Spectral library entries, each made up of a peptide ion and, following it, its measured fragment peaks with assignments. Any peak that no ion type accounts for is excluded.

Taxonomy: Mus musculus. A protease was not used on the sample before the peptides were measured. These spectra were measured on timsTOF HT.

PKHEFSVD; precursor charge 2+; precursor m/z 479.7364
345.207 12 = b3-H2O
363.213 12 = b3
363.680 18 = b6(2+)
404.211 37 = b7-H2O(2+)
413.218 49 = b7(2+)
470.734 22 = precursor-H2O(2+)
492.256 15 = b4
639.320 26 = b5
698.358 17 = a6
708.345 29 = b6-H2O
726.362 100 = b6
733.318 11 = y6
P(correct): 99%

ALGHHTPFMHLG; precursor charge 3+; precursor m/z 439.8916
326.180 14 = y3
433.194 52 = internal GHHT
457.225 37 = y4
513.229 29 = internal PFMH
538.757 21 = y9(2+)
565.272 18 = b10(2+)
604.294 26 = y5
701.346 100 = y6
802.390 45 = y7
921.452 31 = y8-H2O
P(correct): 99%